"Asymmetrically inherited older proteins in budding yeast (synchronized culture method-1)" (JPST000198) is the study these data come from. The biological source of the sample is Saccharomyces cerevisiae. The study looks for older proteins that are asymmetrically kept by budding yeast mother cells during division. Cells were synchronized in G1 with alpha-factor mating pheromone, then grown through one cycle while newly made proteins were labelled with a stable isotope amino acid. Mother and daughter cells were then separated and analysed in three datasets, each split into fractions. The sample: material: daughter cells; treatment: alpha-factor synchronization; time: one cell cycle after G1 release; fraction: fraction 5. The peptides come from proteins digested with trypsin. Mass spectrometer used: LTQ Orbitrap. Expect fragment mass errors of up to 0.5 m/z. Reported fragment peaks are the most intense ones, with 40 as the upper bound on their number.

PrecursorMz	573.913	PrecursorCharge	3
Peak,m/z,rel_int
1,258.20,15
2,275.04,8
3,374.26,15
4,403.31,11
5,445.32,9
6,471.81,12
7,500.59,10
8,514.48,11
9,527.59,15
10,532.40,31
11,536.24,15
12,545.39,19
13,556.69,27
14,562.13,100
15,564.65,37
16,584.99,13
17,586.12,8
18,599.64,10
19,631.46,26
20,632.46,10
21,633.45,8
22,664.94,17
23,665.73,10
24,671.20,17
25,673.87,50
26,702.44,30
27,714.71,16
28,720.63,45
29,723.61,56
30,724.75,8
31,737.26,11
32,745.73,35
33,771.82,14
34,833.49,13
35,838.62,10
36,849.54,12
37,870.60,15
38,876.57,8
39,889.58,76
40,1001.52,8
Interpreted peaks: 403.31 = y3 +IDR; 532.40 = y4 +E; 631.46 = y5 +V; 702.44 = y6 +A; 833.49 = y7 +M; 673.87 = y11²⁺; 723.61 = y12²⁺ +V; 275.04 = b2 +C[+57.0215]N; 374.26 = b3 +V; 545.39 = b9²⁺; 584.99 = y10-H2O²⁺; 664.94 = y11-H2O²⁺; 536.24 = b9-H2O²⁺ or y9²⁺; 632.46 = y5 isotope
Top hit: C[+57.0215]NVC[+57.0215]DHTMAVEIDR
Chance of being right: 0.99
Monoisotopic mass: 1718.7175 Da
Backbone bonds with an ion: 7 of 13
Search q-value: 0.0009
Stretches of unproven order: C1-N2, C4-T7, I12-R14